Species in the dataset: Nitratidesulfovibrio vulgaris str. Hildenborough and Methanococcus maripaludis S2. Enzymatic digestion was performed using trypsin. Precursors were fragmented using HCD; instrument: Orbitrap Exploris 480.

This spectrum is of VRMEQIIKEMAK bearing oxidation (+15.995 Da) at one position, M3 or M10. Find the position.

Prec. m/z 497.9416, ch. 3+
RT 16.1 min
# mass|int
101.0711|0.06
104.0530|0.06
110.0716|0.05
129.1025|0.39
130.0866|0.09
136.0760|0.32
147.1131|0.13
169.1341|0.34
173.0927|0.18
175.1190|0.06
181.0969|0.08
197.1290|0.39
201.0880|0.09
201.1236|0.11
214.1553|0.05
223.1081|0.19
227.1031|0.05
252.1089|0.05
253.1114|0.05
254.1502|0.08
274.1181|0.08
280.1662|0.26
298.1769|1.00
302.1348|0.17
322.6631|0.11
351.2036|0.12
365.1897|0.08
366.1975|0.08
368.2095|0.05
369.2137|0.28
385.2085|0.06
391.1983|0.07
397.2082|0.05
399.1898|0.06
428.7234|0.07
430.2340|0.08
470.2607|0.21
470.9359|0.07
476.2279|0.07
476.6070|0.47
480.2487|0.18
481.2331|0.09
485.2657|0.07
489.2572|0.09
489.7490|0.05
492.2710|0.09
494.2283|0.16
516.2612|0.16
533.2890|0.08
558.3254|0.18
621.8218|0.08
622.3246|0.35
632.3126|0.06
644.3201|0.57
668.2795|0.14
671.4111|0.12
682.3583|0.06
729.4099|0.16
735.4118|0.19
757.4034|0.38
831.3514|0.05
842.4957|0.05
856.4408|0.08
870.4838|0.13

The ions y5 at 622.3246, b5 at 644.3201 and b6 at 757.4034 fit M10 and not M3. It sits on M10: VRMEQIIKEM[+15.9949]AK.

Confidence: 99%
Fragment matches: 101.0711 [imm Q] | 104.0530 [imm M] | 129.1025 [y1-H2O] | 130.0866 [y1-NH3] | 147.1131 [y1] | 201.1236 [y2-NH3] | 322.6631 [b5++] | 365.1897 [y3] | 368.2095 [y6++] | 430.2340 [y4-CH4SO] | 476.6070 [p-CH4SO+++] | 494.2283 [y4] | 516.2612 [b4] | 558.3254 [y5-CH4SO] | 622.3246 [y5] | 644.3201 [b5] | 671.4111 [y6-CH4SO] | 729.4099 [a6] | 735.4118 [y6] | 757.4034 [b6] | 842.4957 [a7] | 870.4838 [b7]